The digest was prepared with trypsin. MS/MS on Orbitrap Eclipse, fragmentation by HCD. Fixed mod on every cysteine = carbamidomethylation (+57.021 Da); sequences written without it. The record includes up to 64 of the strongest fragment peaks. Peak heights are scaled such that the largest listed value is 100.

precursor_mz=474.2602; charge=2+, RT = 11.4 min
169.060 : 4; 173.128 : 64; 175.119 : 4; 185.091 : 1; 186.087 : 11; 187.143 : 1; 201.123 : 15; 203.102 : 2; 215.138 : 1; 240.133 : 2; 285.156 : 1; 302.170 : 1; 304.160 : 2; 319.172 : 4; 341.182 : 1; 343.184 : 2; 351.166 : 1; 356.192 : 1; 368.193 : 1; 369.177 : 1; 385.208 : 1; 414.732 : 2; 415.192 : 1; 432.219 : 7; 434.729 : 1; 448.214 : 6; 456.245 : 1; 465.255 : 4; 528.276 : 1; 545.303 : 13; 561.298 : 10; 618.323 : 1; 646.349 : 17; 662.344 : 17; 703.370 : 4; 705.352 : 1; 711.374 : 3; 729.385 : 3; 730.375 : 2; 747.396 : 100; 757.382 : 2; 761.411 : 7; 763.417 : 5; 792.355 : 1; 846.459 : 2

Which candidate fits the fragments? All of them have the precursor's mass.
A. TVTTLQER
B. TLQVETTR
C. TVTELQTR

Select A (TVTTLQER). Ion types: b and y; matched: 9 for A, 3 for B and 6 for C.

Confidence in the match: 0.99
Fragment matches:
747.396: y6
173.128: a2
646.349: y5
201.123: b2
545.303: y4
432.219: y3
175.119: y1
465.255: prec-H2O++
729.385: y6-H2O
730.375: y6-NH3
203.102: int. TT
414.732: y7-H2O++
304.160: y2
846.459: y7
385.208: b4-H2O
215.138: int. TL
302.170: b3
185.091: int. TT-H2O
415.192: y3-NH3
187.143: int. TL-CO
528.276: y4-NH3
Looks chimeric with: ANVTIEGSR (2+), giving b2 186.087, b3 285.156, y3 319.172, y4 448.214, y5 561.298, y6 662.344, y7 761.411